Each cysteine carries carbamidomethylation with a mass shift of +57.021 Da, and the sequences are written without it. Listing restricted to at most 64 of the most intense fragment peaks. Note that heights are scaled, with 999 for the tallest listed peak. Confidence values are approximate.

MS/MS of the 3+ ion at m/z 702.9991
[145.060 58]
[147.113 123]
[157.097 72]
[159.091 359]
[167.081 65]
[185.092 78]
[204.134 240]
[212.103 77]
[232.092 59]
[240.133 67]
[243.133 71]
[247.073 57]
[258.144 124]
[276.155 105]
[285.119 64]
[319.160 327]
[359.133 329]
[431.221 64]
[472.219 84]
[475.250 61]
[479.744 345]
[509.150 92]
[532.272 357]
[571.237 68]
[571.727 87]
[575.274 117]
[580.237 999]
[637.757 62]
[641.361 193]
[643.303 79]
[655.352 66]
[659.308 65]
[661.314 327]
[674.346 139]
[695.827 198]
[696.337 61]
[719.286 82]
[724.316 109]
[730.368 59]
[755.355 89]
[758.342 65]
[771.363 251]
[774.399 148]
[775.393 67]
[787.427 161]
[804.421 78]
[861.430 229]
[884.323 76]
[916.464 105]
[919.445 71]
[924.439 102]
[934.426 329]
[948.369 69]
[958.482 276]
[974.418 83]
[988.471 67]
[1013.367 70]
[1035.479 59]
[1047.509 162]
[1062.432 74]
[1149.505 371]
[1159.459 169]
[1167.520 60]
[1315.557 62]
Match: SGSAKPIYDDDPSLEGGVN(+0.98)GK
Probability correct: 99%
PTMs: deamidation on N19; Chemical formula: C89H139N23O36; Theoretical neutral mass: 2105.9753 Da; Cleavages seen: 15 of 20; Protein: DNA (cytosine-5)-methyltransferase 1 (DNMT1, P26358); Protein positions: 436-456; Organism: Homo sapiens; Neutral mass: 2105.975 Da
Identified fragments: 1149.505 -> b11, 532.272 -> y6, 479.744 -> y10 2+, 319.160 -> y3, 661.314 -> y7, 958.482 -> y10, 204.134 -> y2, 861.430 -> y9, 641.361 -> b7, 774.399 -> y8, 147.113 -> y1, 509.150 -> internal YDDD, 719.286 -> internal PIYDDD, 643.303 -> y7-H2O, 804.421 -> b8, 919.445 -> b9, 285.119 -> b4-H2O, 431.221 -> b5, 475.250 -> y5, 232.092 -> b3, 145.060 -> b2

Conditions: Taxonomy: Homo sapiens. Sample details: strain: K562; treatment: none (nuclear proteome); extract: nuclear extract, FASP digest; method: label-free, SAX fractionation; fraction: SAX pH 3. Frag. method: HCD.